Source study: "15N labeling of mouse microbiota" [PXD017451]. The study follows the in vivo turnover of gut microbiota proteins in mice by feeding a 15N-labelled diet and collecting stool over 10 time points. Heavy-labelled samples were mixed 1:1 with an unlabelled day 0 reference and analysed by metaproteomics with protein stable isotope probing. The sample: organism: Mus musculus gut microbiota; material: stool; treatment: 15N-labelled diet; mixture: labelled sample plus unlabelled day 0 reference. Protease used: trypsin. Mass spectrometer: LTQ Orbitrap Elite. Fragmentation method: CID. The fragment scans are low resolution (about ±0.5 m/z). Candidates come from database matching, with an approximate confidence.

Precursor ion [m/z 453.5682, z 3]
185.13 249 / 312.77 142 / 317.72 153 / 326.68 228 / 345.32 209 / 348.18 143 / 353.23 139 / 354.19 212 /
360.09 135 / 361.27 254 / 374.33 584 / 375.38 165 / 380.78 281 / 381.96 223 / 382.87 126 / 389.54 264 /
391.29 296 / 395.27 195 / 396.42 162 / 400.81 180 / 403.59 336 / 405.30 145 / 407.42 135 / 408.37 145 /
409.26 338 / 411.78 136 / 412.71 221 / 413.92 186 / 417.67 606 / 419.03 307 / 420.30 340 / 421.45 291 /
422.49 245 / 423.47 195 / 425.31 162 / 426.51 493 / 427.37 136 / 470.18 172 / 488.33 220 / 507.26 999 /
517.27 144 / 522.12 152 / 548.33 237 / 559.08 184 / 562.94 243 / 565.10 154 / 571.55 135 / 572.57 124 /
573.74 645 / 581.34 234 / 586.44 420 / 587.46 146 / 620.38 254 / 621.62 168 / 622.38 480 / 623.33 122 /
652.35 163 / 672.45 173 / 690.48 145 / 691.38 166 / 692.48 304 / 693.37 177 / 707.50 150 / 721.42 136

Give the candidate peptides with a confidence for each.
DTHGAVASLSSVSK (almost certain)

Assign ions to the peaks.
507.26 y5, 426.51 b9^2, 622.38 y13^2, 420.30 y4, 620.38 y6, 581.34 b6, 326.68 b7^2, 354.19 b3 or y7^2, 652.35 b7, 707.50 y7

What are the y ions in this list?
y4, y5, y6, y7 and y13.

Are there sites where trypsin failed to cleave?
No.

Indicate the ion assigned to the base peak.
Ion: y5. m/z: 507.26. Corresponds to the last 5 residues (SSVSK), charge 1+.